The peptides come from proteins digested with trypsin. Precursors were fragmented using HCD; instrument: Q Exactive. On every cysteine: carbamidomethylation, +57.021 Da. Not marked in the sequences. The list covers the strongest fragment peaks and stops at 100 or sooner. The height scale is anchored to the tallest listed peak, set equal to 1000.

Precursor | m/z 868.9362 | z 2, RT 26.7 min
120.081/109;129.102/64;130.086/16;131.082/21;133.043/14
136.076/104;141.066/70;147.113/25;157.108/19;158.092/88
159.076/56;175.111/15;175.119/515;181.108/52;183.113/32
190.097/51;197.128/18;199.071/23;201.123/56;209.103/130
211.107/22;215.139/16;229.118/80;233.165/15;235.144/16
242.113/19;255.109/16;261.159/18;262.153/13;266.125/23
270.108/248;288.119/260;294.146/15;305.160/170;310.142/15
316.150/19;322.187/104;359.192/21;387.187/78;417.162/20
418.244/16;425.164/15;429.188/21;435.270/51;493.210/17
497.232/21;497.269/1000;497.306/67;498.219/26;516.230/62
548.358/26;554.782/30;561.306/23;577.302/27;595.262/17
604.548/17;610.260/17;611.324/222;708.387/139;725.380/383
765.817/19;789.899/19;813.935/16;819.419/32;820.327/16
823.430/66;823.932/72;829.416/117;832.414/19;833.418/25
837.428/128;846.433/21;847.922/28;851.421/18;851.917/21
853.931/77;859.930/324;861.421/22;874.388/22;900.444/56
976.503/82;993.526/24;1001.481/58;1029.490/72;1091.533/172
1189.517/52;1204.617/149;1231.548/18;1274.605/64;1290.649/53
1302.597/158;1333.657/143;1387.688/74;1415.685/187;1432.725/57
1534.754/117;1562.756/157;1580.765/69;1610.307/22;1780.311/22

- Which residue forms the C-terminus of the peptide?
  Arginine, i.e. R.

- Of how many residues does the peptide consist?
  It has 14 residues.

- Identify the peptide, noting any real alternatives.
  ASEVEIDRECLIFR, very high

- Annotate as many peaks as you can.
  175.119	y1
322.187	y2
435.270	y3
548.358	y4
708.387	y5
837.428	y6
993.526	y7
497.269	y7^2
554.782	y8^2
611.324	y9^2
725.380	y11^2
789.899	y12^2
833.418	y13^2
159.076	b2
288.119	b3
387.187	b4
516.230	b5
900.444	b8
1029.490	b9
1189.517	b10
595.262	b10^2
1302.597	b11
1415.685	b12
1562.756	b13
157.108	y1-H2O
158.092	y1-NH3
305.160	y2-NH3
418.244	y3-NH3
819.419	y6-H2O
976.503	y7-NH3
1091.533	y8-NH3
1204.617	y9-NH3
1333.657	y10-NH3
1432.725	y11-NH3
141.066	b2-H2O
270.108	b3-H2O
498.219	b5-H2O
131.082	a2
359.192	a4
1274.605	a11
1387.688	a12
1534.754	a13
859.930	prec-H2O^2
201.123	internal EV-CO
211.107	internal EV-H2O
229.118	internal EV
233.165	internal IF-CO
261.159	internal IF
316.150	internal SEV
120.081	immonium F
133.043	immonium C(cam)